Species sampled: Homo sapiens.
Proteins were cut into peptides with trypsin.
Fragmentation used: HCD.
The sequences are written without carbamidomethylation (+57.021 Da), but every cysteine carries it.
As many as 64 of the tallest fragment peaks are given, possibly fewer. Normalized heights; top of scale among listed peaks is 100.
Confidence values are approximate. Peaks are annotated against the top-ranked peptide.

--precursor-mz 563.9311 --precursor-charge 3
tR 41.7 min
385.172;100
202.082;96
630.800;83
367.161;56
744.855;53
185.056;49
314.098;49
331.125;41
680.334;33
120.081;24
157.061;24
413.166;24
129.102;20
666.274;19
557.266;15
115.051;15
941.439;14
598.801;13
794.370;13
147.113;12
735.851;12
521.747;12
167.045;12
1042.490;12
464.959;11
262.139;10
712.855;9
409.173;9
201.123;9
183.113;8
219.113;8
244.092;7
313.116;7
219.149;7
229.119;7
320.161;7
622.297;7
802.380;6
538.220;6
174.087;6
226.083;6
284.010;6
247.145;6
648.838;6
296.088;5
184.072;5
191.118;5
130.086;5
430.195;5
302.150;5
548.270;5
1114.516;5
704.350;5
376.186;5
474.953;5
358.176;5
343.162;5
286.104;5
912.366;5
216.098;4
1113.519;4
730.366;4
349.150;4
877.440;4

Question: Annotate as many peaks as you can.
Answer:
  120.081 imm F
  129.102 y1-18
  130.086 y1-17
  147.113 y1
  174.087 a2
  184.072 b2-18
  185.056 b2-17
  191.118 internal-FA-28
  201.123 internal-EV-28
  202.082 b2
  216.098 internal-NE-28
  219.113 internal-FA
  219.149 internal-VF-28
  226.083 internal-NE-18
  229.119 internal-EV
  244.092 internal-NE
  247.145 internal-VF
  262.139 y2
  302.150 internal-FAT-18
  313.116 b3-18
  314.098 b3-17
  320.161 internal-FAT
  331.125 b3
  343.162 internal-NEV
  358.176 internal-EVF-18
  376.186 internal-EVF
  409.173 y3
  413.166 b4-17
  430.195 b4
  521.747 y8^2
  538.220 y4
  557.266 y9^2
  598.801 y10-64^2
  630.800 y10^2
  666.274 y5
  680.334 y11^2
  712.855 y12-64^2
  735.851 y12-18^2
  744.855 y12^2
  794.370 y6
  877.440 y7-64
  941.439 y7
  1042.490 y8
  1113.519 y9
  1114.516 y9+i

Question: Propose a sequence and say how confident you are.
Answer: SNEVFATFKQEM[Oxidation]DK (almost certain, 99%)

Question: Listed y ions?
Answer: y1, y2, y3, y4, y5, y6, y7, y8, y9, y10, y11 and y12.

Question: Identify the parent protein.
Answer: Beta-taxilin (TXLNB, Q8N3L3), residues 377 to 390.